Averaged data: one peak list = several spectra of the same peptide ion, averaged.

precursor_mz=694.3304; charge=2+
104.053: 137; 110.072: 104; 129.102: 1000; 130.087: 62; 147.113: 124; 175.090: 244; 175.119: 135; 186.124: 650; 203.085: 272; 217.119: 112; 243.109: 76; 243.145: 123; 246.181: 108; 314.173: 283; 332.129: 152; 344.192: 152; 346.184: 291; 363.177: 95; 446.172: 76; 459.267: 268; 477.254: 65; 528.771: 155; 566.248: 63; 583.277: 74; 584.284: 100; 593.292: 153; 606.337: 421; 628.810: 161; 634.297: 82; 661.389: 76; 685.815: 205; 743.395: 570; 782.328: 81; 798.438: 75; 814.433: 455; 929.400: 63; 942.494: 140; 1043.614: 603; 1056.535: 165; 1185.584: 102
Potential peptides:
#1 MAENQAHFLGNR: 99%
Calculated monoisotopic mass: 1386.6463 Da | Bonds covered: 10 of 11 | Order taken from the database: G10-N11
Peak annotations:
104.053: 137 = immonium M; 110.072: 104 = immonium H; 129.102: 1000 = ?; 130.087: 62 = ?; 147.113: 124 = ?; 175.090: 244 = a(2); 175.119: 135 = y(1); 186.124: 650 = ?; 203.085: 272 = b(2); 217.119: 112 = ?; 243.109: 76 = internal-NQ; 243.145: 123 = ?; 246.181: 108 = ?; 314.173: 283 = ?; 332.129: 152 = b(3); 344.192: 152 = ?; 346.184: 291 = y(3); 363.177: 95 = ?; 446.172: 76 = b(4); 459.267: 268 = y(4); 477.254: 65 = ?; 528.771: 155 = y(9)²⁺; 566.248: 63 = ?; 583.277: 74 = ?; 584.284: 100 = y(10)-H2O²⁺; 593.292: 153 = y(10)²⁺; 606.337: 421 = y(5); 628.810: 161 = y(11)²⁺; 634.297: 82 = ?; 661.389: 76 = ?; 685.815: 205 = prec-NH3²⁺; 743.395: 570 = y(6); 782.328: 81 = b(7); 798.438: 75 = ?; 814.433: 455 = y(7); 929.400: 63 = b(8); 942.494: 140 = y(8); 1043.614: 603 = ?; 1056.535: 165 = y(9); 1185.584: 102 = y(10)

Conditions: The sample analysed here came from Escherichia coli. The fragmentation method was HCD.